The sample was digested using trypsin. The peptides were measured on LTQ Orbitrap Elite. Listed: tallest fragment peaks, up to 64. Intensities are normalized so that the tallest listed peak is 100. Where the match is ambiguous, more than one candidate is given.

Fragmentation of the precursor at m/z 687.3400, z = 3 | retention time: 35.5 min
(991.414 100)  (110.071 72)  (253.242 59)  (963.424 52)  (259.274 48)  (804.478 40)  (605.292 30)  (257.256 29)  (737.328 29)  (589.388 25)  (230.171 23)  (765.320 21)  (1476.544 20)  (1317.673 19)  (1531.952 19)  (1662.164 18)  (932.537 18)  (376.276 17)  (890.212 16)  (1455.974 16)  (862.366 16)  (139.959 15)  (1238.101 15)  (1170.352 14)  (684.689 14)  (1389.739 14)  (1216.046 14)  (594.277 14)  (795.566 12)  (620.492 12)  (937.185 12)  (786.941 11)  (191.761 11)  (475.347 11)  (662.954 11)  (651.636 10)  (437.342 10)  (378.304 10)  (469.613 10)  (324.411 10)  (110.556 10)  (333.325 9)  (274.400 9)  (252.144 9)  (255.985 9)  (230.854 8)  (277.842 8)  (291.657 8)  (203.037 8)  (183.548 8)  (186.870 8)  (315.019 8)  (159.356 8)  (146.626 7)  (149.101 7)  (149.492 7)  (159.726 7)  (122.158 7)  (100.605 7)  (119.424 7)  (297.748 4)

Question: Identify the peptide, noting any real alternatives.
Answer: (+229.16)-C(+57.02)TNC(+57.02)PEHQSQNVK(+229.16)
Probability: 0.99

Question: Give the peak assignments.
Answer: 376.276 y1, 475.347 y2, 589.388 y3, 804.478 y5, 932.537 y6, 605.292 b3, 765.320 b4, 862.366 b5, 991.414 b6, 737.328 a4, 963.424 a6, 110.071 imm. H, 230.171 whole tag

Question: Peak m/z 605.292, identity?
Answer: The ion at m/z 605.292 is b3, corresponding to the first 3 residues (CTN), charge 1+.

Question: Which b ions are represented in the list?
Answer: b3, b4, b5 and b6.

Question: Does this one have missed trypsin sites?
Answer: The peptide contains none.

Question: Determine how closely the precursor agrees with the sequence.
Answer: By calculation the m/z is 687.3400, which means an error of 0.0 ppm.